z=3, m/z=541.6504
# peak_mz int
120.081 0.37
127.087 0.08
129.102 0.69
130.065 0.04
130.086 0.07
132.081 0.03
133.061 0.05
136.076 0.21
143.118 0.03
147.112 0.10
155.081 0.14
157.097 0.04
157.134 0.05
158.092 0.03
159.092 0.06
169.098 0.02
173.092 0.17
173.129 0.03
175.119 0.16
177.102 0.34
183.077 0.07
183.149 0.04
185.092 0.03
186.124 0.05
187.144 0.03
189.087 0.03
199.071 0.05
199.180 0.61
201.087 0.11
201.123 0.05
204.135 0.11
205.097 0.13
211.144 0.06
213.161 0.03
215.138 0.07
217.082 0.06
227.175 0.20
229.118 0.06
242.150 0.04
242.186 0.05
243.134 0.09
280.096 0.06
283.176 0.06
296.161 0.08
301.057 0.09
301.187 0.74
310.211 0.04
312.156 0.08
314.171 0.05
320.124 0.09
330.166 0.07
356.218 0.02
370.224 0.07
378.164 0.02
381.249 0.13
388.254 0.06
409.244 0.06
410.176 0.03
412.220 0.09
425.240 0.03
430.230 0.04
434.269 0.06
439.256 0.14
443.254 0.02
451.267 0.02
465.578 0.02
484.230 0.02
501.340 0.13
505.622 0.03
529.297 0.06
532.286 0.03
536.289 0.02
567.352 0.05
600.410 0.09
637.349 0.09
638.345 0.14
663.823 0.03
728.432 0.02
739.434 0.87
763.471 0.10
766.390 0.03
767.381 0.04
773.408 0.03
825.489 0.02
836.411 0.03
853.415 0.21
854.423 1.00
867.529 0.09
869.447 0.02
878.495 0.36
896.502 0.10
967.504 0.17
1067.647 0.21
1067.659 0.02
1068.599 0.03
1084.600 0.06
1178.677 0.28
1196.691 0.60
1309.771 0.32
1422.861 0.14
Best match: EALIESLKPLVEPGK
Chance of being right: 0.99
Modified residues: none
Bond coverage: 11 of 14
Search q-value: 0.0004
Observed mass: 1621.929 Da
Assignments:
129.102 y1-H2O
130.086 y1-NH3
147.112 y1
173.092 a2
183.077 b2-H2O
186.124 y2-H2O
201.087 b2
204.135 y2
283.176 y3-H2O
296.161 b3-H2O
301.187 y3
310.211 int. PLV
312.156 int. IES-H2O
314.171 b3
330.166 int. IES
356.218 int. LIE
370.224 y7²⁺
409.244 b4-H2O
412.220 y4-H2O
430.230 y4
434.269 y8²⁺
439.256 int. PLVE
529.297 y5
739.434 y7
867.529 y8
1067.647 y10
1178.677 y11-H2O
1196.691 y11
1309.771 y12
1422.861 y13

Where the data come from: The sample material stems from Pseudomonas aeruginosa BWHPSA046. Lysate (1 mg/mL) incubated with CyC32yne 200 µM or DMSO overnight; click reaction with desthiobiotin-PEG3-azide; acetone precipitation; streptavidin enrichment; in-gel trypsin digestion; nanoLC-MS/MS on Q Exactive Plus (HCD). The sample: strain: PAO1; material: total cell lysate; extract: streptavidin enrichment of desthiobiotin-clicked proteins. Proteins were cut into peptides with trypsin. Note that the instrument was Q Exactive Plus. Note that fragments of known charge are reported as if singly charged.